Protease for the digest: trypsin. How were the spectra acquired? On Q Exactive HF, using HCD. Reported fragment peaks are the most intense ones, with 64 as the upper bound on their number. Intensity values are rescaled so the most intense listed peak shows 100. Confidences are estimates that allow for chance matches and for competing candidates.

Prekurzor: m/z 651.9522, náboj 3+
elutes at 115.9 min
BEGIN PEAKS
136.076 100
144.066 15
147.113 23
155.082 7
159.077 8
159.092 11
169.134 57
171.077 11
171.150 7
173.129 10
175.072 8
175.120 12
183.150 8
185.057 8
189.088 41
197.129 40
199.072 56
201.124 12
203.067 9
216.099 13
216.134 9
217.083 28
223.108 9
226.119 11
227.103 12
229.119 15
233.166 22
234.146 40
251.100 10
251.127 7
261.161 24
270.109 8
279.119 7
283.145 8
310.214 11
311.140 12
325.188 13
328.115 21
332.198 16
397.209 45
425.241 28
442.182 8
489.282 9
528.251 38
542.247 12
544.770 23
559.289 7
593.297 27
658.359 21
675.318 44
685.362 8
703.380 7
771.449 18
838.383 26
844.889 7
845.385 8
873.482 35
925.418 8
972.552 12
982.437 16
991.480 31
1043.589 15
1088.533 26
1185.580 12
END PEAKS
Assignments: {"147.113": "y1 +K", "234.146": "y2 +S", "397.209": "y3 +Y", "528.251": "y4 +M", "675.318": "y5 +F", "838.383": "y6 +Y", "925.418": "y7 +S", "982.437": "y8 +G", "217.083": "b2 +N(+0.98)T", "542.247": "b5 +EPV", "216.134": "y2-H2O", "199.072": "b2-H2O", "328.115": "b3-H2O", "189.088": "a2", "169.134": "internal PV-CO", "175.072": "internal DS-CO", "185.057": "internal DS-H2O", "197.129": "internal PV", "201.124": "internal LD-CO", "203.067": "internal DS", "227.103": "internal EP", "229.119": "internal LD", "279.119": "internal FM", "283.145": "internal YF-CO", "310.214": "internal PVL", "311.140": "internal YF", "425.241": "internal PVLD", "442.182": "internal YFM", "136.076": "imm Y"}
Rank 1: N(+0.98)TEPVLDSDGSYFMYSK, 98%
Mods: deamidation on N1; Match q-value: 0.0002; Precursor neutral mass: 1952.835 Da